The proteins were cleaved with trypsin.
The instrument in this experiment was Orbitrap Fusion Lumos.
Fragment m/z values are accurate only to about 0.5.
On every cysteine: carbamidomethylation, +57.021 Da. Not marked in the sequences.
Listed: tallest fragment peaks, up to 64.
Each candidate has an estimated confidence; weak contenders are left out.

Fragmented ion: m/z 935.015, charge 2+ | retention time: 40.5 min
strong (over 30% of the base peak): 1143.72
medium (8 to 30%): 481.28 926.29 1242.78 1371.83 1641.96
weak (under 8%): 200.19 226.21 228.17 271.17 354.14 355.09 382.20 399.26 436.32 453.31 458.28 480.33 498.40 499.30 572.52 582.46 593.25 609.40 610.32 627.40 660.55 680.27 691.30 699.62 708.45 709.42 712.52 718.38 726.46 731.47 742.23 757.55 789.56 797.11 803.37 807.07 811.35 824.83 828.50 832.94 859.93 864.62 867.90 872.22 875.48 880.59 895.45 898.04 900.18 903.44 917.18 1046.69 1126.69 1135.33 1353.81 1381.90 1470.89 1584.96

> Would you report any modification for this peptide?
No, there is none to report.

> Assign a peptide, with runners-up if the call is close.
QVGNVEVPQEAFLAVLR
Reliability: 0.99
Not ruled out: -

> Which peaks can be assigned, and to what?
382.20 is b4-NH3, 399.26 is b4, 480.33 is b5-H2O, 481.28 is b5-NH3, 572.52 is y10 2+, 609.40 is b6-H2O, 610.32 is b6-NH3, 627.40 is b6, 708.45 is b7-H2O, 709.42 is b7-NH3, 726.46 is b7, 789.56 is y7, 926.29 is p-H2O 2+, 1046.69 is y9, 1126.69 is y10-NH3, 1143.72 is y10, 1242.78 is y11, 1353.81 is y12-H2O, 1371.83 is y12, 1470.89 is y13, 1584.96 is y14, 1641.96 is y15

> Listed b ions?
b4, b6 and b7.

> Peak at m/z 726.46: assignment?
For m/z 726.46, the assignment is b7: the first 7 residues (QVGNVEV), charge 1+.

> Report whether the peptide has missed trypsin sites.
No missed cleavages.

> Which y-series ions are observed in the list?
y7, y9, y10, y11, y12, y13, y14 and y15.